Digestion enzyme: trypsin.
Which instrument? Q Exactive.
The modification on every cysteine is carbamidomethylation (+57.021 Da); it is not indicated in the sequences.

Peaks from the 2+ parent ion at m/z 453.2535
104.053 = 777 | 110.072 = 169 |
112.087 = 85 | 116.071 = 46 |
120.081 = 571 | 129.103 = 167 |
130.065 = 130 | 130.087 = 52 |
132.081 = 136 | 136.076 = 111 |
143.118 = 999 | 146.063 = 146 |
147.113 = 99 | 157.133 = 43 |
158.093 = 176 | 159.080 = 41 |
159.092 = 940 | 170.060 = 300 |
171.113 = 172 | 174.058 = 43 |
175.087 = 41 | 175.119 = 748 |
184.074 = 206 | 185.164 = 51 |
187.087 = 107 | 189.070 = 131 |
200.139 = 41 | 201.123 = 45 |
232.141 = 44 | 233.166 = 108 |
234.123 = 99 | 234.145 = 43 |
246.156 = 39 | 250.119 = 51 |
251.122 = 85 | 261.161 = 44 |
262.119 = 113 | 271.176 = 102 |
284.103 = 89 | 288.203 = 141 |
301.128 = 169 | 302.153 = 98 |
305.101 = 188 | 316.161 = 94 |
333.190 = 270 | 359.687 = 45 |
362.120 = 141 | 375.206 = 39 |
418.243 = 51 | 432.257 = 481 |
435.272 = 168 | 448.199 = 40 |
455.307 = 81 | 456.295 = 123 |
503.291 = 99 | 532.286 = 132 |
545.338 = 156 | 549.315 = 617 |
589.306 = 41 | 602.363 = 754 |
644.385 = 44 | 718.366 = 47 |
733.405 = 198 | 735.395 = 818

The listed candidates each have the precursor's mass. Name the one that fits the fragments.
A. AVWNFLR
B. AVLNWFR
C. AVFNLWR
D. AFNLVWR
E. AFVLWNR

AVWNFLR, listed as A.

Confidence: almost certain
Peak identities: imm(R-NH3) at 112.087; imm(F) at 120.081; a2 at 143.118; y1-NH3 at 158.093; imm(W) at 159.092; b2 at 171.113; y1 at 175.119; internal FL-CO at 233.166; internal NF-CO at 234.123; internal FL at 261.161; internal NF at 262.119; y2-NH3 at 271.176; y2 at 288.203; internal WN at 301.128; y5-NH3^2 at 359.687; internal NFL at 375.206; y3-NH3 at 418.243; y3 at 435.272; internal WNF at 448.199; y4-NH3 at 532.286; y4 at 549.315; y5-NH3 at 718.366; y5 at 735.395